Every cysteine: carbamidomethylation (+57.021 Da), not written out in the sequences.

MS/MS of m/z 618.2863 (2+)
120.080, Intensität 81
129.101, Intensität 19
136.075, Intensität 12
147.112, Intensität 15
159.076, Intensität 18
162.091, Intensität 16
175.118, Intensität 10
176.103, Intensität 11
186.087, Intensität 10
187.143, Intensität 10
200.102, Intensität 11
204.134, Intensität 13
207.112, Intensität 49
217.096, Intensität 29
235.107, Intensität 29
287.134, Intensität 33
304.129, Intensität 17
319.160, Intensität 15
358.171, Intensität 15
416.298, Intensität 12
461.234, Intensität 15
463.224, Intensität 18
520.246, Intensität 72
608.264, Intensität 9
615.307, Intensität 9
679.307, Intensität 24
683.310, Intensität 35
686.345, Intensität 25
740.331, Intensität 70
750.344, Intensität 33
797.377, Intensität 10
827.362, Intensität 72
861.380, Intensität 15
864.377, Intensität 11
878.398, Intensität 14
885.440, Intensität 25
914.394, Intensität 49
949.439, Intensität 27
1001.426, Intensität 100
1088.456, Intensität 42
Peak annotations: 129.101 -> y1-H2O, 147.112 -> y1, 159.076 -> b2, 204.134 -> y2, 287.134 -> b3, 319.160 -> y3, 358.171 -> b4, 461.234 -> y5, 608.264 -> y6, 615.307 -> y7-CH4SO, 679.307 -> y7, 686.345 -> y8-CH4SO, 750.344 -> y8, 861.380 -> y9-NH3, 878.398 -> y9, 885.440 -> y10-CH4SO, 949.439 -> y10
Hits:
1) TGQAQAAM(+15.99)AADGK (99%)
Formula: C48H82N16O20S | Error: -2.6 ppm | Bonds covered: 10 of 12 | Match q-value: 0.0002 | Protein's organism: Flavobacterium johnsoniae | Neutral mass: 1234.558 Da | Order not shown by the fragments: T1-G2
Likely interfering peptide: FSSSSGYGGGSSR, charge 2, m/z 618.27; its peaks: 175.118 -> y1, 235.107 -> b2, 463.224 -> y5, 520.246 -> y6, 683.310 -> y7, 740.331 -> y8, 827.362 -> y9, 914.394 -> y10, 1001.426 -> y11, 1088.456 -> y12

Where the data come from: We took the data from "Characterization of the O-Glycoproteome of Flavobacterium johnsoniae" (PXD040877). Organism(s): Flavobacterium johnsoniae UW101. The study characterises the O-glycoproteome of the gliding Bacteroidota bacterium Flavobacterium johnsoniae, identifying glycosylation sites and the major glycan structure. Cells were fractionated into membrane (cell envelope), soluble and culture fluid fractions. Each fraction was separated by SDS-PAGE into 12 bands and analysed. Digestion was done with trypsin. The mass spectrometer was Orbitrap Fusion Lumos.